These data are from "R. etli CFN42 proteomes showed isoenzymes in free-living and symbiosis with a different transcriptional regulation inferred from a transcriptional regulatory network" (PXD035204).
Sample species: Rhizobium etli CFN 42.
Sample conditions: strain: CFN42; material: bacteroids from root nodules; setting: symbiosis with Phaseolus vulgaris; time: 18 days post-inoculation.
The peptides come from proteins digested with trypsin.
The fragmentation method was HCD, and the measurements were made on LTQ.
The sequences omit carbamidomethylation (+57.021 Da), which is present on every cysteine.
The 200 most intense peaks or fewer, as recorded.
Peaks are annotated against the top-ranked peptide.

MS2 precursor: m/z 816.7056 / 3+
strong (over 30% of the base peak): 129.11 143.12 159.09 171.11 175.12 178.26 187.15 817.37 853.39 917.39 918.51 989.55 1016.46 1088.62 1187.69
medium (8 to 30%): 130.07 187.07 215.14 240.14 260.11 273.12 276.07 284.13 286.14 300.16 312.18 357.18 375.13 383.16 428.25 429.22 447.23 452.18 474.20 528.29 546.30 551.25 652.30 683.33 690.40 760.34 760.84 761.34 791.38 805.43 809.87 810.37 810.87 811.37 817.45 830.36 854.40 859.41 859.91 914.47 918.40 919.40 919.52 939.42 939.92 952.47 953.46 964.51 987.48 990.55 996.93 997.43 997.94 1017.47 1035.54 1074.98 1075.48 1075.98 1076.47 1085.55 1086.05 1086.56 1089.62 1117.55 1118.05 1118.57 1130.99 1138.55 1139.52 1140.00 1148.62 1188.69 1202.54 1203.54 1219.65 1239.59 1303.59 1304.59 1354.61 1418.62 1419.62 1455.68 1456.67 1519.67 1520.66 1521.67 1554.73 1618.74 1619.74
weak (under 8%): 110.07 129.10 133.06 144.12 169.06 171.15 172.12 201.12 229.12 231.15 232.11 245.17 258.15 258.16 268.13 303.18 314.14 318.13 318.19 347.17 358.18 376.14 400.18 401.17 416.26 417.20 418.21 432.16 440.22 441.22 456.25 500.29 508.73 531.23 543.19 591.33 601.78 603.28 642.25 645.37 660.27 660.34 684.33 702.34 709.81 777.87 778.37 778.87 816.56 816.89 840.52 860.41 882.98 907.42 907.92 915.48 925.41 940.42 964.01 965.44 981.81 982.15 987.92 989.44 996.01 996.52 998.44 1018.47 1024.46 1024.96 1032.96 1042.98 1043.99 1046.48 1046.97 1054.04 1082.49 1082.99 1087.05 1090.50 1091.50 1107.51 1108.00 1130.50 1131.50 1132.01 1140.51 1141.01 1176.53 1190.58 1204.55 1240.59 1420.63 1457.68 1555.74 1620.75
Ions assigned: imm H (110.07), a2 (143.12), a2 M+1 (144.12), imm W (159.09), b2 (171.11), b2 M+1 (172.12), y1 (175.12), internal VEG-H2O (268.13), internal VEG (286.14), b3 (300.16), y2 (312.18), internal TDT (318.13), b4 (357.18), b4 M+1 (358.18), internal VDC (375.13), internal VDC M+1 (376.14), internal EGVD (401.17), internal VTDT (417.20), a5 (428.25), internal GVDC (432.16), y3 (441.22), b5 (456.25), internal VDCV (474.20), y8++ (508.73), y9++ (601.78), y10++ (652.30), y5 (683.33), y5 M+1 (684.33), y11++ (709.81), y12++ (760.34), y12++ M+1 (760.84), y12++ M+2 (761.34), y13-CH4SO++ (777.87), y13-CH4SO++ M+1 (778.37), y13-CH4SO++ M+2 (778.87), y13++ (809.87), y13++ M+1 (810.37), y13++ M+2 (810.87), y13++ M+3 (811.37), y7-CH4SO (853.39), y7-CH4SO M+1 (854.40), y14++ (859.41), y14++ M+1 (859.91), y14++ M+2 (860.41), y15-CH4SO++ (907.42), y15-CH4SO++ M+1 (907.92), y7 (917.39), y7 M+1 (918.40), y7 M+2 (919.40), y15++ (939.42), y15++ M+1 (939.92), y15++ M+2 (940.42), y8-CH4SO (952.47), y8-CH4SO M+1 (953.46), y16-H2O++ (987.92), y8 (1016.46), y8 M+1 (1017.47), y8 M+2 (1018.47), y18-CH4SO++ (1042.98), y17++ (1046.48), y17++ M+1 (1046.97), y18++ (1074.98), y18++ M+1 (1075.48), y18++ M+2 (1075.98), y19-H2O++ (1130.50), y19-NH3++ (1130.99), y19-NH3++ M+1 (1131.50), y9-CH4SO (1138.55), y9 (1202.54), y9 M+1 (1203.54), y10-CH4SO (1239.59), y10-CH4SO M+1 (1240.59), y10 (1303.59), y10 M+1 (1304.59), y11-CH4SO (1354.61), y11 (1418.62), y11 M+1 (1419.62), y11 M+2 (1420.63), y12-CH4SO (1455.68), y12-CH4SO M+1 (1456.67), y12-CH4SO M+2 (1457.68), y12 (1519.67), y12 M+1 (1520.66), y12 M+2 (1521.67), b15 (1618.74), b15 M+1 (1619.74), b15 M+2 (1620.75)
Putative peptide: AVEGVDCVVTDTWVSM[Oxidation]NQEHR
Match confidence: 99%
Other possibilities: -
Theoretical neutral mass: 2447.0846 Da
Precursor mass error: +4.2 ppm
Share of listed intensity explained: 46%
Backbone bonds with an ion: 18 of 20
Source protein: Ornithine carbamoyltransferase (argF, Q2KCV0)
Position in protein: 212-232